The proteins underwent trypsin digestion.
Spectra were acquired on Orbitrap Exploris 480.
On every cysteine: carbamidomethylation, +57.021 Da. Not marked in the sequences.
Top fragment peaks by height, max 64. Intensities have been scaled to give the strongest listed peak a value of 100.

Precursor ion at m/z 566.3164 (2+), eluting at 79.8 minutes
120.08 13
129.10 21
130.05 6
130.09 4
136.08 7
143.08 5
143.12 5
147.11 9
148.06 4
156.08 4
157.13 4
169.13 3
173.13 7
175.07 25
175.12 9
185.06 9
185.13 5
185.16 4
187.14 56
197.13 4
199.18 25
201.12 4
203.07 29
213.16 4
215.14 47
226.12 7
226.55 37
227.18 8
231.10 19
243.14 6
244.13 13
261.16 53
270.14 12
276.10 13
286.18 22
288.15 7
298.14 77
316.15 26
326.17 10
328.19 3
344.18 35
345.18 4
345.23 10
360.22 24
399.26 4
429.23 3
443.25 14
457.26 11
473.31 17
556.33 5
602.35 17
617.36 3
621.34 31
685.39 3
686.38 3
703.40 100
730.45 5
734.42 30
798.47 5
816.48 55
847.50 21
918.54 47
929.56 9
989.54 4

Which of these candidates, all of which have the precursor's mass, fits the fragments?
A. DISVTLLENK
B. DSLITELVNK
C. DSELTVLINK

Option B, DSLITELVNK. The counts of b and y ions that match are 4 for A, 11 for B and 4 for C.

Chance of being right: 99%
Peak annotations:
| m/z | ion |
|---|---|
| 703.40 | y6 |
| 298.14 | b3-H2O |
| 187.14 | IT-CO internal |
| 816.48 | y7 |
| 261.16 | y2 |
| 215.14 | IT internal |
| 344.18 | ITE internal |
| 203.07 | b2 |
| 316.15 | b3 |
| 199.18 | LI-CO internal |
| 175.07 | a2 |
| 360.22 | y3 |
| 129.10 | y1-H2O |
| 231.10 | TE internal |
| 473.31 | y4 |
| 602.35 | y5 |
| 443.25 | TELV internal |
| 244.13 | y2-NH3 |
| 457.26 | LITE internal |
| 326.17 | ITE-H2O internal |
| 929.56 | y8 |
| 147.11 | y1 |
| 185.06 | b2-H2O |
| 227.18 | LI internal |
| 288.15 | a3 |
| 173.13 | SL-CO internal |
| 798.47 | y7-H2O |
| 201.12 | SL internal |
| 197.13 | IT-H2O internal |
| 130.09 | y1-NH3 |
| 213.16 | LV internal |
| 185.16 | LV-CO internal |
| 429.23 | b4 |
| 685.39 | y6-H2O |